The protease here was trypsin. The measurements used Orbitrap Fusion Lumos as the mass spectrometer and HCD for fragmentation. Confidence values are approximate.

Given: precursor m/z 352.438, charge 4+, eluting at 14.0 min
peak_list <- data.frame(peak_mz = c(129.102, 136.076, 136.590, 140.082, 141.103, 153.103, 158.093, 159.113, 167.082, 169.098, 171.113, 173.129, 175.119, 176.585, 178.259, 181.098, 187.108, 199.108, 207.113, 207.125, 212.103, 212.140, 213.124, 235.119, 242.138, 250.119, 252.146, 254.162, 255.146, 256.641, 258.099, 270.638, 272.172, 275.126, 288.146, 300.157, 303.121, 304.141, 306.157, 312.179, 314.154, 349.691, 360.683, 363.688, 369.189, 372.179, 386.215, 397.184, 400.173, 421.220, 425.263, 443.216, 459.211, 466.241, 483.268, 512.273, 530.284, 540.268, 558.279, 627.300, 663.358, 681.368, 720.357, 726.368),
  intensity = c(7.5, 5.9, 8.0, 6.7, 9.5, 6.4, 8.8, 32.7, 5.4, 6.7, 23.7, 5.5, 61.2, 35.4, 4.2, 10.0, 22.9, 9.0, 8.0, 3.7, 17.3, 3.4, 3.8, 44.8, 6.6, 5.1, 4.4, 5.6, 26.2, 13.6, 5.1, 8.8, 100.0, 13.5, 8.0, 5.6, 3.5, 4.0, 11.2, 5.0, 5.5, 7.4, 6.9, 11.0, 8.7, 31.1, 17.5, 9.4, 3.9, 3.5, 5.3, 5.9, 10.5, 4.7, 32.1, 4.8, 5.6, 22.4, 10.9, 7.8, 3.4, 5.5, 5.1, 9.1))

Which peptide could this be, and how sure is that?
VSPHHPAPTPNPR
Confidence in the match: near certain
Could also be: none in contention

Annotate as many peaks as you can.
136.590 y(2)²⁺
158.093 y(1)-NH3
159.113 a(2)
169.098 b(2)-H2O
171.113 internal-PT-CO
175.119 y(1)
181.098 internal-PT-H2O
187.108 b(2)
199.108 internal-PT
207.125 internal-PH-CO
212.103 internal-PN
235.119 internal-PH
242.138 y(4)²⁺
254.162 y(2)-H2O
255.146 y(2)-NH3
270.638 b(5)-H2O²⁺
272.172 y(2)
275.126 internal-HH
306.157 internal-HPA
363.688 b(7)²⁺
369.189 y(3)-NH3
372.179 internal-PHH
386.215 y(3)
421.220 b(4)
443.216 internal-HHPA
459.211 internal-SPHH
466.241 y(4)-NH3
483.268 y(4)
530.284 a(5)
540.268 b(5)-H2O
558.279 b(5)
663.358 y(6)-H2O
681.368 y(6)
726.368 b(7)

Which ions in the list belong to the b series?
b2, b4, b5 and b7.